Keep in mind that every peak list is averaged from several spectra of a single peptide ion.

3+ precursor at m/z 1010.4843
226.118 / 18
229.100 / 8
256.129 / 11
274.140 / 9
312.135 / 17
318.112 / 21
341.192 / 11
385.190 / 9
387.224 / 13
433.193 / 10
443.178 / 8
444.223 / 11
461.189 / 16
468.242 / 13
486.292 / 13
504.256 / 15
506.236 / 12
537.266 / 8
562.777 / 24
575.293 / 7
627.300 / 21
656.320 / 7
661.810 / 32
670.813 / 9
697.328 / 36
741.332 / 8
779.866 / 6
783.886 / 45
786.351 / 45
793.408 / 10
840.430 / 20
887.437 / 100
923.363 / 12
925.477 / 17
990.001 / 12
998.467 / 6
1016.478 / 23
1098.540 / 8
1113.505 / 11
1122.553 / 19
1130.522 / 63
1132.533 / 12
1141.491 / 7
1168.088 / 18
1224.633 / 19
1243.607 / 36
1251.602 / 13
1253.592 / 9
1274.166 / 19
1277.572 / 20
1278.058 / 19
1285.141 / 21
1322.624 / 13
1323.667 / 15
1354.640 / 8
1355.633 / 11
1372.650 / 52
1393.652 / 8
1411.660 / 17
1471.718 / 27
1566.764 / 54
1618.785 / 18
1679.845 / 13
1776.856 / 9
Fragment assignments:
y3 +GHK	341.19
y4 +Y	504.26
y5 +A	575.29
y8 +PQS	887.44
y8++	444.22
y9 +E	1016.48
y10 +N	1130.52
y11 +I	1243.61
y12 +E	1372.65
y13 +V	1471.72
y14 +F	1618.79
y16 +SA	1776.86
y20++	1122.55
y23++ +PDL	1285.14
b2 +MP	229.10
b4 +TM	461.19
b7 +PDL	786.35
b11	1253.59
b13 +SA	1411.66
y9-H2O	998.47
y10-NH3	1113.51
y12-H2O	1354.64
y12-NH3	1355.63
b3-H2O	312.14
b4-H2O	443.18
b12-H2O	1322.62
b13-H2O	1393.65
a4	433.19
internal PQ	226.12
internal PQLE	468.24
Peptide call: MPTMPDLPQLESAFVEINEPQSAYGHK
Confidence: 0.98
Formula: C134H205N33O43S2 | Monoisotopic mass: 3028.4310 Da | Intensity explained: 53% | From protein: Putative xanthine dehydrogenase molybdenum-binding subunit XdhA (xdhA, Q46799) | Residues: 680-706 | Taxon: Escherichia coli | Residues the ladder does not order: M1-P2, T3-M4, P5-L7, P8-E11, S12-A13, P20-S22, G25-K27

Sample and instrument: Taxon: Escherichia coli. The spectra were recorded with HCD fragmentation.